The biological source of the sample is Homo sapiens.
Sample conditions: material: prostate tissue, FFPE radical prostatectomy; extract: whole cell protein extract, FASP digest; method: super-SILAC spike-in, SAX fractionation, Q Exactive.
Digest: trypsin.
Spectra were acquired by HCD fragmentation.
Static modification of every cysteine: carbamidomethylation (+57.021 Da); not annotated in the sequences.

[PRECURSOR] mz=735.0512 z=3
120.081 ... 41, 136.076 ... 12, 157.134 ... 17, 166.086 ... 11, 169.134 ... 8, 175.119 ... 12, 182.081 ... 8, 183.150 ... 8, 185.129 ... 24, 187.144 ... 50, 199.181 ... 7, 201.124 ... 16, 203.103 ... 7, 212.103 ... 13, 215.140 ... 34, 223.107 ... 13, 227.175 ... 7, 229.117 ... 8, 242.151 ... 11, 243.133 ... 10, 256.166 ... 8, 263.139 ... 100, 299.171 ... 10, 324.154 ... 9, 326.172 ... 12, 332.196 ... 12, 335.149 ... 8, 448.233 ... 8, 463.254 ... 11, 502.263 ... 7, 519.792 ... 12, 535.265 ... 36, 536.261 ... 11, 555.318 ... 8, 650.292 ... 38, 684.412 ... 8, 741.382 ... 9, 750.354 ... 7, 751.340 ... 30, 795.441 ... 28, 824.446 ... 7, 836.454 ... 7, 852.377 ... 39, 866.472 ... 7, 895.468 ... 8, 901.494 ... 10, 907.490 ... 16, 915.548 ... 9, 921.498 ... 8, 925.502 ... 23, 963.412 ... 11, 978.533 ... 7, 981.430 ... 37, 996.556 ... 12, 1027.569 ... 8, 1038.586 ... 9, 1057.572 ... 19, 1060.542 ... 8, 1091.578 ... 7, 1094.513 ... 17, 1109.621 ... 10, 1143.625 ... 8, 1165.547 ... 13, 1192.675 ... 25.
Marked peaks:
internal LA-CO	157.134
y1	175.119
internal LA	185.129
a2	187.144
internal LS	201.124
internal TT	203.103
internal NP	212.103
b2	215.140
internal LD	229.117
internal LE	243.133
internal ALA	256.166
internal PLD	326.172
y2	335.149
y3	448.233
y4	535.265
y5	650.292
b7	741.382
y6	751.340
b8-H2O	836.454
y7	852.377
b9-H2O	907.490
b9	925.502
y8-H2O	963.412
y8	981.430
b10	1038.586
y9	1094.513
b11	1109.621
y10	1165.547
First choice: TLSNPLDLALALETTN(deam)SLCR
How sure: 0.99
Formula: C93H159N25O34S; Calculated monoisotopic mass: 2202.1202 Da; Explained intensity: 51%; Bonds covered: 13 of 19; Precursor neutral mass: 2202.132 Da